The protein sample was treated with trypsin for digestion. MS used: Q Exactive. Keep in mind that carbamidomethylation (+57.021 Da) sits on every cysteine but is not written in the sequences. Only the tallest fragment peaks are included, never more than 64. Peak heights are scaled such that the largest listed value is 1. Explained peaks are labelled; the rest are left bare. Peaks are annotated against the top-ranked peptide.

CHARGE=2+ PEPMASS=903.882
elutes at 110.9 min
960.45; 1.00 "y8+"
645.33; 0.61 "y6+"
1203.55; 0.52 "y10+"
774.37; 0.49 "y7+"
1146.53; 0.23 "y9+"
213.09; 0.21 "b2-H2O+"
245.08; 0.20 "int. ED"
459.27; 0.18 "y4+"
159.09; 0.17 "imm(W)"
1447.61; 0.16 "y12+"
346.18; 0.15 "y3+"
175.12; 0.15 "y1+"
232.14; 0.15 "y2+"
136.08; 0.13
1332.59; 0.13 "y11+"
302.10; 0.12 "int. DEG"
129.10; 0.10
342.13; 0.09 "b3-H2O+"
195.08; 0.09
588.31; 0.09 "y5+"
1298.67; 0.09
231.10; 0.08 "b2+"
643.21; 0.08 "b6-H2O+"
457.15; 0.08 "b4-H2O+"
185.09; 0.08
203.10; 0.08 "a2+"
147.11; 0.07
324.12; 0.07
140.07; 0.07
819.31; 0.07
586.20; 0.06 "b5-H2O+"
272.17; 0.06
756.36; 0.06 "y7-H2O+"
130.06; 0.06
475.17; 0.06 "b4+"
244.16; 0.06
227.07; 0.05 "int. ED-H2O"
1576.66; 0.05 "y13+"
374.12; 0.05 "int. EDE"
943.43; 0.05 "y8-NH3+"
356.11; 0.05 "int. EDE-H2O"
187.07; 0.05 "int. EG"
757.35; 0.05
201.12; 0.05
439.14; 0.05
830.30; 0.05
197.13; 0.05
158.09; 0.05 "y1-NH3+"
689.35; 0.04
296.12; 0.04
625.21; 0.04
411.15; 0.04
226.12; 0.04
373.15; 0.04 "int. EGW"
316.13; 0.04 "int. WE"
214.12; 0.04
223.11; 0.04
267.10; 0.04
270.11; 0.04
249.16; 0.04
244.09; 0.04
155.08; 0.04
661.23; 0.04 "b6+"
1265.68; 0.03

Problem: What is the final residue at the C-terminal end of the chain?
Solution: R, arginine.

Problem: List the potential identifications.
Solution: ETEDEGWWEGELNGR
Confidence: confident

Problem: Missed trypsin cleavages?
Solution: Count: 0.

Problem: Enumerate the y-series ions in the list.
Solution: y1, y2, y3, y4, y5, y6, y7, y8, y9, y10, y11, y12 and y13.

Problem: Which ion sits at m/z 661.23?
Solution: m/z 661.23: b6+, the first 6 residues (ETEDEG), charge 1+.

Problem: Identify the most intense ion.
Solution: The m/z 960.45 peak is y8+, meaning the last 8 residues (WEGELNGR), charge 1+.